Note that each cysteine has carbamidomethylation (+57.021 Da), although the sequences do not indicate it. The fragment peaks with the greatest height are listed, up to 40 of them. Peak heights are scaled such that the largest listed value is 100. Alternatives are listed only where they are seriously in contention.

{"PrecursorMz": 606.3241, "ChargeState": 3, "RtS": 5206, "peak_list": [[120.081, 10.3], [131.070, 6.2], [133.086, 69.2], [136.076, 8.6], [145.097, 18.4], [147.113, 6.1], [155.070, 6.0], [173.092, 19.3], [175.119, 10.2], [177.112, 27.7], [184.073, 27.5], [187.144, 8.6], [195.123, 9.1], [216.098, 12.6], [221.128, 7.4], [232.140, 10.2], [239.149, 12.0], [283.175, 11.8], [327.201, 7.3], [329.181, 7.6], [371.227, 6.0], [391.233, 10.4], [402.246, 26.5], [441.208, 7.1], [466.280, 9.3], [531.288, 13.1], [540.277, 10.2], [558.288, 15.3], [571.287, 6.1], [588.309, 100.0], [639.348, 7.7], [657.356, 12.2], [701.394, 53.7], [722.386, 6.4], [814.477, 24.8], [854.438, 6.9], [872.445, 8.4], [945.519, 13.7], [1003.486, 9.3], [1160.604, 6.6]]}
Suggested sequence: TAAGSAVVSQMLLGEGLGR
Assignment confidence: 0.99
Modifications: none; Elemental formula: C76H133N23O26S; Intensity explained: 60%; Bond coverage: 11 of 18; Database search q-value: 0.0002; Protein match: Mu-crystallin (A0A0F7SEQ0); Order taken from the database: T1-A2, A3-V7, S9-Q10, G16-L17
Ion assignments: a2 145.097, b2 173.092, y1 175.119, internal SQ 216.098, y2 232.140, y4 402.246, b6-H2O 441.208, y5 531.288, b7-H2O 540.277, b7 558.288, y6-NH3 571.287, y6 588.309, b8-H2O 639.348, b8 657.356, y7 701.394, y8 814.477, b10-H2O 854.438, b10 872.445, y9 945.519, b11 1003.486, y11 1160.604

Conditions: Sampled organism(s): Phaffia rhodozyma. Experimental condition: strain: CBS 6938; material: cells; time: 12 h culture; extract: K-ε-GG ubiquitin remnant peptide enrichment. For digestion, trypsin was used. Which instrument and fragmentation? Q Exactive HF-X and HCD.